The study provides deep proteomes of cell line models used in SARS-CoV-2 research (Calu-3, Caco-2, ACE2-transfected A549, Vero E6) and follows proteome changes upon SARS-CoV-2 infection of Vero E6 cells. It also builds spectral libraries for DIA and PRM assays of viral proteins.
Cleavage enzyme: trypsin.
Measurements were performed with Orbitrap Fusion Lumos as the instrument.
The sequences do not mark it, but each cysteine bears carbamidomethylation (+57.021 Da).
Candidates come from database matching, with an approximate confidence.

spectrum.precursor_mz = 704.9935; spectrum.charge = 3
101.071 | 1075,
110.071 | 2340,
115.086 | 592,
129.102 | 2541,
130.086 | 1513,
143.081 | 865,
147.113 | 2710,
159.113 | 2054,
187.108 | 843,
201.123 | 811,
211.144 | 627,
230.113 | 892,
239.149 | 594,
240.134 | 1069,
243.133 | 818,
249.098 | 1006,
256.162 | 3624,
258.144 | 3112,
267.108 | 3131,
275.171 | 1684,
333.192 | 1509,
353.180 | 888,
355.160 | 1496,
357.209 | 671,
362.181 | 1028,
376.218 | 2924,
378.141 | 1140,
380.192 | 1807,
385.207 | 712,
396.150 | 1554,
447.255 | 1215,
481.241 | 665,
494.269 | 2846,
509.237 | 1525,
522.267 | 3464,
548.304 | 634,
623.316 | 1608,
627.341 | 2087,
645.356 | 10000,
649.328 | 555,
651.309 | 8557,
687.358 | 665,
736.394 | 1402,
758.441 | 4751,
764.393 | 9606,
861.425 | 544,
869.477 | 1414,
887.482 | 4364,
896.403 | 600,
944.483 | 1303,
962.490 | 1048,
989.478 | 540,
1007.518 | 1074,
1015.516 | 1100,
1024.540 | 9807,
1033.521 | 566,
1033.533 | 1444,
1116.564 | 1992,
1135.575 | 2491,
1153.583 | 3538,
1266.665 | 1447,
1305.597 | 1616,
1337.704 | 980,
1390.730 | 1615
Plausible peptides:
#1 SVEESYITSEHCYQKPR (confidence 0.60)
Observed mass: 2111.959 Da
Ion assignments:
* 1305.597 = y10
* 187.108 = b2
* 159.113 = a2
* 101.071 = imm(Q)
* 110.071 = imm(H)